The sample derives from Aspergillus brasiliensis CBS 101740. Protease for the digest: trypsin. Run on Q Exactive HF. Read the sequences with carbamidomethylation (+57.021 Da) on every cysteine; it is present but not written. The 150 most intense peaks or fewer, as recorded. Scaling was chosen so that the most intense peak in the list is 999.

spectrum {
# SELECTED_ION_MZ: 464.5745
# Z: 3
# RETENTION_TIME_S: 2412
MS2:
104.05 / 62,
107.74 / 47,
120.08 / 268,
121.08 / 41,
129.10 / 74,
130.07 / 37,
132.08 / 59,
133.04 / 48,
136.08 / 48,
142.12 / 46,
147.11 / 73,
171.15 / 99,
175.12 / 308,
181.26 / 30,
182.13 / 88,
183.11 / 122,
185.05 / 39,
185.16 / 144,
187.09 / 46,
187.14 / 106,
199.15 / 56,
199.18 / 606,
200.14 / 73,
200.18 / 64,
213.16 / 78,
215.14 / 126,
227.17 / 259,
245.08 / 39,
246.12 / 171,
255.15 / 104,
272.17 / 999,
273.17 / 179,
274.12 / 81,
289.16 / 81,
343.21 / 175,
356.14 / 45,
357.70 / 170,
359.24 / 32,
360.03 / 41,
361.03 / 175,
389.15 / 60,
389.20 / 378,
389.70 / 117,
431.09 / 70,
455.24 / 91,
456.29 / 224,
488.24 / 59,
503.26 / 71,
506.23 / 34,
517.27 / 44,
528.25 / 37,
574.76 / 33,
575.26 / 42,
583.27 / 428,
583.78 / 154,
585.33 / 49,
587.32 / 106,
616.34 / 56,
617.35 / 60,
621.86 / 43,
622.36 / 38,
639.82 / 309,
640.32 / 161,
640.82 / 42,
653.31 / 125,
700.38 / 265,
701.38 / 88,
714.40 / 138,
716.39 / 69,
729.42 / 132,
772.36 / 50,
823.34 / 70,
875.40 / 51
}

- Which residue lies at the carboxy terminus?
  Arginine, written R.

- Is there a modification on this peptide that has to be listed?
  No reportable modification.

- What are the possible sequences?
  * ILCLDYRDAPR - near certain

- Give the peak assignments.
  175.12 -> y1 +R; 272.17 -> y2 +P; 343.21 -> y3 +A; 389.20 -> y6^2 +YRD; 503.26 -> y8^2 +LD; 583.27 -> y9^2 +C; 639.82 -> y10^2 +L; 227.17 -> b2 +IL; 255.15 -> y2-NH3; 875.40 -> y7-NH3; 574.76 -> y9-NH3^2; 199.18 -> a2; 246.12 -> internal LC-CO; 274.12 -> internal LC; 389.15 -> internal CLD; 133.04 -> imm. C(cam); 136.08 -> imm. Y; 200.18 -> a2+i; 273.17 -> y2+i; 389.70 -> y6^2+i; 575.26 -> y9-NH3^2+i; 583.78 -> y9^2+i; 640.32 -> y10^2+i; 640.82 -> y10^2+2i

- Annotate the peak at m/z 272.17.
  The peak at m/z 272.17 is the ion y2, which here means the last 2 residues (PR), charge 1+.